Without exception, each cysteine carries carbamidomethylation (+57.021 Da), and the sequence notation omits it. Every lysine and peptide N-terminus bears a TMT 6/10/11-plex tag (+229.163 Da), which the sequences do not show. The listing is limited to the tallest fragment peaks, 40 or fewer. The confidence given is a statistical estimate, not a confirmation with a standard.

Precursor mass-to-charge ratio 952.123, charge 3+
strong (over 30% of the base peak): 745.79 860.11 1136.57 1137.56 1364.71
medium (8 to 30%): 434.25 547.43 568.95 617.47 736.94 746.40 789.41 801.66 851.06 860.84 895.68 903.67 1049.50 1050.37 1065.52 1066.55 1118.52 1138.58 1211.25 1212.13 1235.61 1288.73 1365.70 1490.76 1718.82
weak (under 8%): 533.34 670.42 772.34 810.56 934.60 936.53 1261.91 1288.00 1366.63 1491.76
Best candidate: VTTEEFEAPMPSAVSGDDSQLTASR
Match probability: 0.90
Modifications: only the fixed ones
Formula: C117[13C]4H193N30[15N]O46S
Monoisotopic mass: 2853.3541 Da
Backbone bonds with an ion: 10 of 24
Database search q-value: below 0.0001
Protein: Biorientation of chromosomes in cell division protein 1-like 1 (BOD1L1, Q8NFC6)
Position in protein: 2110-2134
Neutral mass: 2853.347 Da
Stretches of unproven order: V1-E5, A8-P9, P11-A13, V14-S15, G16-Q20, A23-R25
Peak labels: 434.25 [y4] | 533.34 [b7 2+] | 547.43 [y5] | 568.95 [y11 2+ or b8 2+] | 617.47 [b9 2+] | 736.94 [y15-H2O 2+] | 745.79 [y15 2+] | 772.34 [b5-NH3] | 789.41 [b5] | 801.66 [b13-H2O 2+] | 810.56 [b13 2+] | 851.06 [b14-H2O 2+ or y17-H2O 2+] | 860.11 [y17 2+ or b14 2+] | 895.68 [y18 2+] | 903.67 [b15 2+] | 936.53 [b6] | 1049.50 [y10] | 1050.37 [y10 isotope] | 1065.52 [b7] | 1066.55 [b7 isotope] | 1118.52 [y11-H2O or b8-H2O] | 1136.57 [y11 or b8] | 1211.25 [b21 2+] | 1235.61 [y12] | 1261.91 [b22 2+] | 1288.00 [b23-H2O 2+] | 1364.71 [b10] | 1365.70 [b10 isotope] | 1490.76 [y15] | 1491.76 [y15 isotope] | 1718.82 [y17 or b14]

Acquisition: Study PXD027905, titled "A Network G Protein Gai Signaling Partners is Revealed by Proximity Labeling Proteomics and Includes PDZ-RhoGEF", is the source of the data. Organism: Homo sapiens. Digestion of the proteins employed trypsin. The peptide ions were fragmented by CID; the mass spectrometer was Orbitrap Fusion. Fragments were measured at unit resolution, so match them within 0.5 m/z.